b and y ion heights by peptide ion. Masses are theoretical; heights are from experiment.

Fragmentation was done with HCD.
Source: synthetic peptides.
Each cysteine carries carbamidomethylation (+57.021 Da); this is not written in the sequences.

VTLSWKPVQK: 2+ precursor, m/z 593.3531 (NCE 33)
147.113 33 y1
201.123 41 b2
275.171 13 y2
393.237 8 y6²⁺
401.239 9 b4
436.753 27 y7²⁺
471.293 100 y4
493.295 31 y8²⁺
543.819 36 y9²⁺
599.388 33 y5
785.467 31 y6
812.466 7 b7
872.499 82 y7
911.535 8 b8
985.583 40 y8
1039.594 6 b9
1086.631 12 y9

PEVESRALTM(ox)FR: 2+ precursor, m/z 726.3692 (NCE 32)
175.119 77 y1
227.103 96 b2
322.187 17 y2
326.171 32 b3
455.214 17 b4
499.266 86 y8²⁺
565.779 7 b10²⁺
570.270 5 y4
613.322 100 y10²⁺
677.843 8 y11²⁺
698.347 61 b6
754.392 27 y6
882.468 9 b8
983.516 7 b9

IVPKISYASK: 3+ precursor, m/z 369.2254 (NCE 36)
147.113 57 y1
213.160 27 b2
234.145 100 y2
305.182 75 y3
398.732 9 y7²⁺
447.258 13 y8²⁺
468.245 46 y4
555.277 94 y5
668.361 97 y6
796.456 52 y7

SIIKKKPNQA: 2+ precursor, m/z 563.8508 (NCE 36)
201.123 100 b2
218.114 16 y2
314.207 11 b3
407.251 20 y7²⁺
429.209 88 y4
463.793 57 y8²⁺
519.327 17 b9²⁺
557.304 55 y5
685.399 64 y6
813.494 86 y7
909.588 13 b8
926.578 48 y8

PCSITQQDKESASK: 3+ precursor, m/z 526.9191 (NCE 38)
147.113 86 y1
234.145 55 y2
258.091 100 b2
305.182 23 y3
345.123 56 b3
392.214 49 y4
458.207 45 b4
521.257 49 y5
559.254 17 b5
561.275 54 y10²⁺
617.817 15 y11²⁺
649.352 31 y6
661.333 35 y12²⁺
741.349 49 y13²⁺
764.378 54 y7
892.437 44 y8
1020.496 19 y9
1121.543 44 y10
1234.627 12 y11

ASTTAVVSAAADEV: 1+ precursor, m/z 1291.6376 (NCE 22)
432.209 11 b5
504.230 5 y5
531.277 43 b6
630.346 64 b7
662.299 44 y7
717.378 27 b8
761.368 38 y8
788.415 53 b9
859.452 100 b10
860.436 18 y9
930.489 75 b11
1045.516 73 b12
1174.559 94 b13

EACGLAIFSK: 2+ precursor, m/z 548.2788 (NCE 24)
147.113 8 y1
201.087 13 b2
234.145 28 y2
361.118 11 b3
381.213 62 y3
418.139 2 b4
448.239 85 y8²⁺
483.758 7 y9²⁺
494.297 36 y4
531.223 4 b5
565.334 100 y5
602.260 3 b6
678.419 20 y6
715.344 2 b7
735.440 96 y7
862.413 1 b8
895.471 44 y8
966.508 3 y9

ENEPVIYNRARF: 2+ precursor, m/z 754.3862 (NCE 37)
166.086 2 y1
244.093 59 b2
322.187 6 y2
373.135 19 b3
393.224 9 y3
413.720 3 y6²⁺
470.188 3 b4
470.262 6 y7²⁺
519.796 1 y8²⁺
549.326 3 y4
568.322 100 y9²⁺
569.257 5 b5
632.844 9 y10²⁺
671.847 41 b11²⁺
682.341 2 b6
689.865 23 y11²⁺
826.432 7 y6
939.516 7 y7
1038.584 3 y8
1115.548 3 b9
1135.637 15 y9
1264.680 2 y10